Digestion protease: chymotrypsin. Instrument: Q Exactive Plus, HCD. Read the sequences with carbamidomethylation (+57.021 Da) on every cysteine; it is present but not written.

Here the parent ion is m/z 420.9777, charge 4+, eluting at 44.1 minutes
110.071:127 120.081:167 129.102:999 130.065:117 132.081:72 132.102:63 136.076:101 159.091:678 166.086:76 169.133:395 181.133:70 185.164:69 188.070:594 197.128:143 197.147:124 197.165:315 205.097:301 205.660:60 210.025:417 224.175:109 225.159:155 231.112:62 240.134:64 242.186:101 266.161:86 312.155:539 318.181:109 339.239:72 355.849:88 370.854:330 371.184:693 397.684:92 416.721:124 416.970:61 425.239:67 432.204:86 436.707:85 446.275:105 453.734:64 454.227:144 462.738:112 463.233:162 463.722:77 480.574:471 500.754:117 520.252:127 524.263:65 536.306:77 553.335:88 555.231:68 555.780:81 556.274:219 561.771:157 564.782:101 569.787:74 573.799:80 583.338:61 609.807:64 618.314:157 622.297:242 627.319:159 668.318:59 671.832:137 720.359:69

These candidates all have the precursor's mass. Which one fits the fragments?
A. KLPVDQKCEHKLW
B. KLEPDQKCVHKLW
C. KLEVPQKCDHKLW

KLPVDQKCEHKLW, candidate A.

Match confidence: 0.99
Peak annotations:
110.07 immonium H
159.09 immonium W
205.10 y1
224.18 b2-H2O
225.16 b2-NH3
242.19 b2
312.16 int PVD
318.18 y2
339.24 b3
416.72 precursor-NH3(4+)
416.97 precursor-NH3(4+)+i
425.24 int LPVD
436.71 y6(2+)
446.28 y3
480.57 y11(3+)
500.75 y7(2+)
536.31 b5-NH3
553.34 b5
555.23 int KCEH
555.78 y8-H2O(2+)
556.27 y8-NH3(2+)
564.78 y8(2+)
583.34 y4
618.31 b10(2+)
622.30 y9(2+)
671.83 y10(2+)
720.36 y11(2+)